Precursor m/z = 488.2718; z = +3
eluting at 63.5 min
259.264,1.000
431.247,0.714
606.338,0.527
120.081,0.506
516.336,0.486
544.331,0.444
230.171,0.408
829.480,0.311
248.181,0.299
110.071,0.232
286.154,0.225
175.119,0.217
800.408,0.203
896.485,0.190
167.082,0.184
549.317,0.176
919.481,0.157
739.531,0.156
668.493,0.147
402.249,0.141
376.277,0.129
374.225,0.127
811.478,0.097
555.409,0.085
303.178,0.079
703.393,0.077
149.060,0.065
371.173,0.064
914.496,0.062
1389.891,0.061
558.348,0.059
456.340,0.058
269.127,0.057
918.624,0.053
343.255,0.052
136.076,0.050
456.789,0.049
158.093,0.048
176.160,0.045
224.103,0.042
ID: (+229.16)-GSGLFS(-18.01)PGFVQR
Certainty: highly likely, 90%
Mods: a TMT 6/10/11-plex tag on the N-terminus and dehydration on S6; Molecular formula: C65[13C]4H104N17[15N]O17; Monoisotopic mass: 1461.7931 Da; Precursor mass error: +0.3 ppm; Protein match: Spore germination lipase LipC (lipC, P42969); Location: 17-28; Taxon: Bacillus subtilis; Measured neutral mass: 1461.794 Da; Order taken from the database: G1-S2, F5-S6
Peak labels:
mz,ion
175.119,y1
303.178,y2
402.249,y3
549.317,y4
606.338,y5
703.393,y6
919.481,y8
374.225,b2
431.247,b3
544.331,b4
914.496,b8
158.093,y1-NH3
286.154,y2-NH3
896.485,b8-H2O
516.336,a4
167.082,int. S(-18.01)P
224.103,int. S(-18.01)PG
371.173,int. FS(-18.01)PG
120.081,F immonium
230.171,intact tag

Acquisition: Sample origin: Bacillus subtilis PY79. Sample conditions: strain: PY79; material: mature spores; extract: high pH reversed-phase peptide fraction; fraction: 7. The proteins underwent trypsin digestion. Instrument = Orbitrap Fusion.